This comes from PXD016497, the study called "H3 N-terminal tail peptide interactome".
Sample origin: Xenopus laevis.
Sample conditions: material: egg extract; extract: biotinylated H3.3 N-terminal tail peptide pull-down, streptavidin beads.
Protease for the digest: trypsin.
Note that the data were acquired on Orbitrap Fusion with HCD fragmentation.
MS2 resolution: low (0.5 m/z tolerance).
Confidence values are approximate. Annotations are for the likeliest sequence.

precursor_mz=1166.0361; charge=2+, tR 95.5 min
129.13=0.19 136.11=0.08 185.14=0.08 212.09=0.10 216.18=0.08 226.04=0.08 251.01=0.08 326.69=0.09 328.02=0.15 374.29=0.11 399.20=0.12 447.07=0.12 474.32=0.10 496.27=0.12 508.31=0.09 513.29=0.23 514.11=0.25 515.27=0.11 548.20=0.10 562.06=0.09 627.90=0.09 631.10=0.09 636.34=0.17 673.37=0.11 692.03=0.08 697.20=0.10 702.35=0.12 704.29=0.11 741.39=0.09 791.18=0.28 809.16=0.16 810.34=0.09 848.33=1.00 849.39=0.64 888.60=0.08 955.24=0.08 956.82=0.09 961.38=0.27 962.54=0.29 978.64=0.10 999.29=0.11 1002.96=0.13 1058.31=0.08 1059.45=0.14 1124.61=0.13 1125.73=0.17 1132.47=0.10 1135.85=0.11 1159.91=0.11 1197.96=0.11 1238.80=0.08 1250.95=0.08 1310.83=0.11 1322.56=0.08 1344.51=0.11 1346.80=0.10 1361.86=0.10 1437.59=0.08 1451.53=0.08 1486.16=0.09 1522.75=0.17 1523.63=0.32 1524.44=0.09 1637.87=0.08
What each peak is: 374.29: y3 +LNK, 636.34: y5 +DF, 848.33: y7 +PD, 961.38: y8 +I, 1124.61: y9 +Y, 1522.75: y13, 1637.87: y14 +D, 809.16: b7, 129.13: y1-H2O, 212.09: b2-H2O, 328.02: b3-NH3, 399.20: b4-NH3, 513.29: b5-H2O, 514.11: b5-NH3, 791.18: b7-H2O, 888.60: b8-H2O, 136.11: Y immonium, 515.27: b5-NH3+i, 810.34: b7+i, 849.39: y7+i
Suggested sequence: QTDADYDPSTLYIPDDFLNK
Certainty: 0.90
PTMs: none
Chemical formula: C104H151N23O38
Calculated mass: 2330.0590 Da
Precursor neutral mass: 2330.058 Da
Residues whose order the peaks leave open: Q1-Y6, P8-L11, P14-D15, D16-F17, L18-K20